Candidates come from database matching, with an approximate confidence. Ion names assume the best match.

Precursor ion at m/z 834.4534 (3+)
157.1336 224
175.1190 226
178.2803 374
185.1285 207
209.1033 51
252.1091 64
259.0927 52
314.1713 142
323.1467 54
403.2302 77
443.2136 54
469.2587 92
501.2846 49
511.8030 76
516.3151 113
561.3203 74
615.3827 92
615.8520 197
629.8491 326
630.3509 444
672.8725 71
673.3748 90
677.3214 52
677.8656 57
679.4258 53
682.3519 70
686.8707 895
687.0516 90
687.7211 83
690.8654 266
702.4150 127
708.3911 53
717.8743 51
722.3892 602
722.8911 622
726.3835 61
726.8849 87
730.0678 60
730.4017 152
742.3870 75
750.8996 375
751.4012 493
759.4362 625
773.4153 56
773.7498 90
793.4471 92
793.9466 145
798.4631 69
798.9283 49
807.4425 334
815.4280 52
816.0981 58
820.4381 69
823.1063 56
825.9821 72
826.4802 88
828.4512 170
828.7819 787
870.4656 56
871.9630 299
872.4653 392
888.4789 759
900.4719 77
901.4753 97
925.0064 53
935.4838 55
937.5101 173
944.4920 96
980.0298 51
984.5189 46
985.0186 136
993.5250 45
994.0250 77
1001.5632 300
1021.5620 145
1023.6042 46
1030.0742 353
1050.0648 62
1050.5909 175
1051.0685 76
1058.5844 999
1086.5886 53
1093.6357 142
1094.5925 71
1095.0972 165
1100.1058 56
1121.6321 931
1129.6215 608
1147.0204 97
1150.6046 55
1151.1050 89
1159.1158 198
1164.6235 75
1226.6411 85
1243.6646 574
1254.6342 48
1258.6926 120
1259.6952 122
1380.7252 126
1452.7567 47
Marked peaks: {"y10+": 1058.5844, "b10+": 1121.6321, "b12++": 686.8707, "precursor-NH3+++": 828.7819, "y8+": 888.4789, "y7+": 759.4362, "b13++ iso1": 722.8911, "y11+": 1129.6215, "b13++": 722.3892, "y12+": 1243.6646, "b14++ iso1": 751.4012, "b11++ iso1": 630.3509, "b16++ iso1": 872.4653, "b14++": 750.8996, "y19++": 1030.0742, "b15++": 807.4425, "b11++": 629.8491, "y9+": 1001.5632, "b16++": 871.9630, "y13++": 690.8654, "y1+": 175.1190, "a2+": 157.1336, "b2+": 185.1285, "y21++": 1159.1158, "b9+": 1050.5909, "b8+": 937.5101, "precursor-H2O+++": 828.4512, "y20++ iso1": 1095.0972, "y20+++ iso1": 730.4017, "y19-NH3++": 1021.5620, "b3+": 314.1713, "a10+": 1093.6357, "b19-NH3++": 985.0186, "y6+": 702.4150, "y13+": 1380.7252, "b11+ iso1": 1259.6952, "b11+": 1258.6926, "y4+": 516.3151, "y5+": 615.3827, "b8++": 469.2587, "y21-NH3++ iso1": 1151.1050, "y14++ iso1": 726.8849, "y12-NH3+": 1226.6411, "b17++": 900.4719, "b19++ iso1": 994.0250, "y3+": 403.2302, "b14-NH3++": 742.3870, "b10++": 561.3203, "y20++": 1094.5925, "y13-NH3++": 682.3519, "internal HN": 252.1091, "b20++": 1050.0648, "y14++": 726.3835, "y20+++": 730.0678, "b12-H2O++": 677.8656, "y8-H2O+": 870.4656, "y21-NH3++": 1150.6046, "b18-NH3++": 935.4838, "b4+": 443.2136, "internal AHN": 323.1467, "internal PIRQIA": 679.4258, "y17++": 925.0064, "internal EE": 259.0927, "y14-NH3++": 717.8743, "internal AH": 209.1033, "b15-NH3++": 798.9283, "y9++": 501.2846, "b19++": 993.5250}
Proposed peptides:
1) ALEEPIRQIAHNAGLEGSVIVER: high, 99%
Formula: C108H181N33O35; Error: -0.6 ppm; Explained intensity: 85%; Source protein: Chaperonin GroEL (groEL, P28598); Organism: Bacillus subtilis; Neutral mass: 2500.338 Da; Order taken from the database: A1-L2, P5-I6, R7-Q8, V21-E22

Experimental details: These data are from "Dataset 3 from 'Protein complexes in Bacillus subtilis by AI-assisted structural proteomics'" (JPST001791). The sample material stems from Bacillus subtilis subsp. subtilis str. 168. The sample: strain: 168; material: cells, soluble proteome; treatment: in-cell crosslinking with DSSO; extract: crosslinked peptides enriched by cation exchange and size exclusion chromatography. Proteins were proteolysed with trypsin. Note that the instrument was Orbitrap Fusion Lumos.